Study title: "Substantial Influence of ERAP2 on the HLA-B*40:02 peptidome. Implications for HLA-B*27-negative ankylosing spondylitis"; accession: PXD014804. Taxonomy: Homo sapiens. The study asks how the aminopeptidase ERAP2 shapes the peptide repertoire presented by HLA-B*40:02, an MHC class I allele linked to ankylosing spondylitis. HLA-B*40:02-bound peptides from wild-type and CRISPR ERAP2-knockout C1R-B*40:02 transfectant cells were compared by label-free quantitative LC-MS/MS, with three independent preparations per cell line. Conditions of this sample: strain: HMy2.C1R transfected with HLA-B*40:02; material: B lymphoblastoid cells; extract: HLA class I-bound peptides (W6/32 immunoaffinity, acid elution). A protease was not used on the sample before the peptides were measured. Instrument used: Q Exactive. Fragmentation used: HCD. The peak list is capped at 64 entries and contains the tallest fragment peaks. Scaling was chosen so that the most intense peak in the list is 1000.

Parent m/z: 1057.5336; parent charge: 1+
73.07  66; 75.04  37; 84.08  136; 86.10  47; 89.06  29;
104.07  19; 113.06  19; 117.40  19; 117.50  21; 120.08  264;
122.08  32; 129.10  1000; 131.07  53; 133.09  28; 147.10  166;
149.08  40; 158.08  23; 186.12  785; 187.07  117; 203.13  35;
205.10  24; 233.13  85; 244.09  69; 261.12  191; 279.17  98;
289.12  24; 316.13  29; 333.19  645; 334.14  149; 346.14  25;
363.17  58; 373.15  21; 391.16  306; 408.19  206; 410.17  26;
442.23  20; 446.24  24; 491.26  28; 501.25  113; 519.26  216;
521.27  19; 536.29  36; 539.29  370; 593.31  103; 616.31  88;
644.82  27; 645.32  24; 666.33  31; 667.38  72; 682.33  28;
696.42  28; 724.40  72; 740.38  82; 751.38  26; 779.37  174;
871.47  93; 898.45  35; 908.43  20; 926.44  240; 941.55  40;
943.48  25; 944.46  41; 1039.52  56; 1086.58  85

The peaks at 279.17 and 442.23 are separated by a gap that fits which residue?
gap=163.06; residue=tyrosine (Y); residue mass=163.06

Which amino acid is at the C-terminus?
The residue is leucine or isoleucine (L/I).

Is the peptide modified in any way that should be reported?
No, none to report.

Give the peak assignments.
279.17: y2 | 442.23: y3 | 539.29: y4 | 667.38: y5 | 724.40: y6 | 871.47: y7 | 187.07: b2 | 334.14: b3 | 391.16: b4 | 519.26: b5 | 616.31: b6 | 779.37: b7 | 926.44: b8 | 521.27: y4-H2O | 373.15: b4-H2O | 501.25: b5-H2O | 908.43: b8-H2O | 363.17: a4 | 491.26: a5 | 751.38: a7 | 898.45: a8 | 1039.52: parent-H2O | 333.19: FGK internal | 408.19: PYF internal | 446.24: GKPY internal | 536.29: KPYF internal | 84.08: Imm-K-NH3 | 86.10: Imm-L/I | 120.08: Imm-F

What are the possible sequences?
GEFGKPYFI, very high

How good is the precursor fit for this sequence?
The expected m/z is 1057.5353, making the error -1.6 ppm.

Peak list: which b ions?
b2, b3, b4, b5, b6, b7 and b8.